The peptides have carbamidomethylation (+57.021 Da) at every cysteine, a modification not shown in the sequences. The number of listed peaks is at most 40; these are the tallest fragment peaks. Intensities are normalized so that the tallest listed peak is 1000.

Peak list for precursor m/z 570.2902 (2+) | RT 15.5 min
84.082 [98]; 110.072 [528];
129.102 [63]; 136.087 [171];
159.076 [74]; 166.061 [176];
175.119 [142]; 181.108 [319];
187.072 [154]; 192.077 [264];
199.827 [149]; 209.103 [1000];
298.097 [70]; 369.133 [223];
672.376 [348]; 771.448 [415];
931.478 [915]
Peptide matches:
* AHCVANVNVR, 90%
Elemental formula: C46H78N18O14S | Error: -0.6 ppm | Explained intensity: 78% | Cleavages seen: 4 of 9 | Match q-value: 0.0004 | From protein: Neutrophil elastase (ELANE, P08246) | Residues: 69-78 | Neutral mass: 1138.566 Da | Termini: one end was not made by the enzyme | Order not fixed by the main ion series: A1-H2, A5-V9
Assigned peaks:
209.103  b2
931.478  y8
110.072  immonium H
771.448  y7
672.376  y6
181.108  a2
369.133  b3
175.119  y1
298.097  internal HC

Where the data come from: Derived from Homo sapiens. Neutrophils in RPMI with 2% AB serum stimulated 4 h; NETs released by micrococcal nuclease, captured on Strataclean beads, on-bead trypsin digestion; nanoLC C18 1 h gradient, Q Exactive HF positive DDA top-10 HCD, label-free quantification. The sample: material: neutrophil extracellular trap proteins (nuclease-released); treatment: PMA (phorbol 12-myristate 13-acetate); dose: 50 nM; time: 4 h stimulation; medium: RPMI 1640 with 2% human AB serum. Peptides were generated by digestion with trypsin.